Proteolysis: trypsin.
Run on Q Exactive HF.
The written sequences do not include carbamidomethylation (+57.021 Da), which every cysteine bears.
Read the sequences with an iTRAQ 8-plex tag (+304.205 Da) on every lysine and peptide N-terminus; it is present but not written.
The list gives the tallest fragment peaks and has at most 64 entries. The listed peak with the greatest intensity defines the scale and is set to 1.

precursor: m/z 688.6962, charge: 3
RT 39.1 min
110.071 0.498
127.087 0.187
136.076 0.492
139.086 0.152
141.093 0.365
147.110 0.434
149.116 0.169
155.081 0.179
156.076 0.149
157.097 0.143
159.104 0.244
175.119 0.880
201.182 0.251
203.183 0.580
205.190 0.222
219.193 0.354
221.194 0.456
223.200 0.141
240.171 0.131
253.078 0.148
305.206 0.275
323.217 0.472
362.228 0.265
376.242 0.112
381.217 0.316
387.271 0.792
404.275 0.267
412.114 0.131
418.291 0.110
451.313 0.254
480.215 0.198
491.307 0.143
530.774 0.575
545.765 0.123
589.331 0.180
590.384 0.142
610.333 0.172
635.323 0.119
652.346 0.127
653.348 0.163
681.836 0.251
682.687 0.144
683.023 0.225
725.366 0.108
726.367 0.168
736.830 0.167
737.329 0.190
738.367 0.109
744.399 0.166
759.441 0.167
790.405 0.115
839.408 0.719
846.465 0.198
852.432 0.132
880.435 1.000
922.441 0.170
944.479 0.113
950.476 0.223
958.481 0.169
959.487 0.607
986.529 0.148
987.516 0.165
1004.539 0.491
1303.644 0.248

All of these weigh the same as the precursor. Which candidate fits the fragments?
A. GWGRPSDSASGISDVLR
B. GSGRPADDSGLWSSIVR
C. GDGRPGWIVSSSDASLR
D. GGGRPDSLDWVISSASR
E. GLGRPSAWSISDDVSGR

Answer: A

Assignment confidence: 99%
Peak labels:
y1	175.119
b1	362.228
b4^2	381.217
y3	387.271
b7^2	530.774
y5	589.331
b11^2	681.836
parent-H2O^3	682.687
parent-NH3^3	683.023
b12^2	738.367
b4-NH3	744.399
y7	759.441
b14^2	839.408
y8	846.465
b15-NH3^2	880.435
y10-H2O	986.529
y10-NH3	987.516
y10	1004.539
y13	1303.644